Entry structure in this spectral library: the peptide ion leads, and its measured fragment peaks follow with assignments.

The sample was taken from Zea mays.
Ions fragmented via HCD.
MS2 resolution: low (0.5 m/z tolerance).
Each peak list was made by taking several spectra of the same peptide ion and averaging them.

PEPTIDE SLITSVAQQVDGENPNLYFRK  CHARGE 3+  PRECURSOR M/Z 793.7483
- 173.20:100 [a2]
- 1033.83:89 [y18++]
- 890.24:68 [y15++]
- 201.16:59 [b2]
- 937.64:54 [y7]
- 1237.71:52 [y10]
- 983.35:51 [y17++]
- 1352.73:45 [y11]
- 1090.38:39 [y19++]
- 1451.83:37 [y12]
- 613.46:33 [y4]
- 845.89:32
- 1051.66:31 [y8]
- 939.74:30 [y16++]
- 1353.72:29 [y11 iso1]
- 1238.71:27 [y10 iso1]
- 938.64:25 [y7 iso1]
- 781.81:20
- 726.57:20 [y5]
- 129.30:19
- 1452.90:19 [y12 iso1]
- 790.64:18 [y13++]
- 187.13:17
- 854.64:16 [y14++]
- 1579.90:16 [y13]
- 450.35:16 [y3]
- 200.22:16
- 270.12:16
- 328.24:15
- 215.20:15
- 1034.64:14
- 1580.87:13 [y13 iso1]
- 614.52:13 [y4 iso1]
- 1052.63:13 [y8 iso1]
- 837.31:12
- 314.28:11 [b3]
- 415.34:11 [b4]
- 284.16:11
- 469.32:10 [y7++]
- 427.36:10
- 846.64:10
- 454.30:10
- 159.11:10
- 1024.82:10 [y18-H2O++]
- 872.70:10
- 136.06:9 [immonium Y]
- 183.20:9 [b2-H2O]
- 359.29:9
- 240.13:9
- 619.55:9 [y10++]
- 809.55:9
- 920.64:9 [y7-NH3]
- 728.48:9
- 881.84:9
- 1025.62:9
- 583.39:9 [b6-H2O]
- 526.41:9 [y8++]
- 353.29:9
- 171.10:9
- 1335.69:8 [y11-NH3]
- 147.10:8 [y1]
- 303.23:8 [y2]
- 452.35:8
- 466.29:8
Probability correct: 99%

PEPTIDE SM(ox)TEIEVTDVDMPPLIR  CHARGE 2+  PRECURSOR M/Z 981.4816
- 595.46:100 [y5]
- 726.54:71 [y6]
- 1156.66:69 [y10]
- 1384.81:50 [y12]
- 1157.63:43 [y10 iso1]
- 235.13:40 [b2]
- 1255.77:40 [y11]
- 1385.83:39 [y12 iso1]
- 727.52:37 [y6 iso1]
- 940.60:37 [y8]
- 596.50:35 [y5 iso1]
- 465.16:31 [b4]
- 1256.79:31 [y11 iso1]
- 1055.61:31 [y9]
- 841.54:30 [y7]
- 447.22:29 [b4-H2O]
- 175.20:26 [y1]
- 1497.92:23 [y13]
- 578.37:22 [b5]
- 1498.92:21 [y13 iso1]
- 973.28:20
- 941.63:19 [y8 iso1]
- 231.15:17
- 129.25:17
- 560.37:17 [b5-H2O]
- 1386.85:16
- 1056.62:16 [y9 iso1]
- 135.92:15
- 1233.57:15
- 318.12:14 [b3-H2O]
- 842.42:13 [y7 iso1]
- 689.47:13 [b6-H2O]
- 336.27:12 [b3]
- 1039.66:12
- 154.11:12
- 1158.63:12
- 1367.75:11 [y12-NH3 or b12]
- 728.51:11
- 201.16:11
- 1366.83:11
- 473.27:10
- 344.19:10
- 498.42:10 [y4]
- 429.29:10
- 466.17:10 [b4 iso1]
- 342.15:10
- 671.53:10
- 708.27:10
- 959.90:10
- 960.74:10
- 1189.81:10
- 200.14:10
- 272.27:10
- 643.44:10
- 528.52:9 [y9++]
- 185.08:9
- 187.12:9
- 928.59:9
- 806.40:9 [b7]
- 288.22:9 [y2]
- 183.10:9
- 561.36:9
- 1057.66:9
- 421.30:9
Probability correct: 99%

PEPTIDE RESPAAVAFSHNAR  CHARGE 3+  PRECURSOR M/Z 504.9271
- 612.42:100 [b6]
- 584.41:71 [y5]
- 802.51:56 [y7]
- 731.49:53 [y6]
- 541.39:38 [b5]
- 711.49:32 [b7]
- 782.50:30 [b8]
- 497.35:23 [y4]
- 613.37:20 [b6 iso1]
- 683.51:19
- 129.49:16
- 803.49:16 [y7 iso1]
- 175.16:16 [y1]
- 732.49:16 [y6 iso1]
- 585.37:14 [y5 iso1]
- 360.30:14 [y3]
- 235.23:14
- 292.74:14 [y5++]
- 901.55:13 [y8]
- 249.24:13 [y4++]
- 496.33:12
- 754.55:11
- 366.34:10 [y6++]
- 658.49:10
- 398.44:10
- 401.66:9 [y7++]
- 221.60:9
- 373.23:9 [b3]
- 477.48:8
- 513.39:8 [a5 or y10-H2O++]
- 783.48:8 [b8 iso1]
- 136.09:8
- 712.47:7 [b7 iso1]
- 542.31:7 [b5 iso1]
- 356.28:7
- 391.52:6
- 147.13:6
- 529.41:6
- 880.59:6
- 343.19:6
- 456.58:6
- 246.23:6 [y2]
- 567.38:6 [y5-NH3]
- 659.47:6
- 451.37:5 [y8++]
- 392.42:5
- 733.51:5
- 322.20:5
- 225.24:5
- 487.53:5
- 784.52:5
- 684.58:5
- 306.81:4 [b6++]
- 595.42:4 [b6-NH3]
- 191.16:4
- 288.24:4
- 323.28:4
- 755.54:4
- 486.53:4
- 271.23:4 [b5++]
- 199.25:4
- 143.09:4
- 158.08:4
- 480.32:4 [y4-NH3]
Probability correct: 99%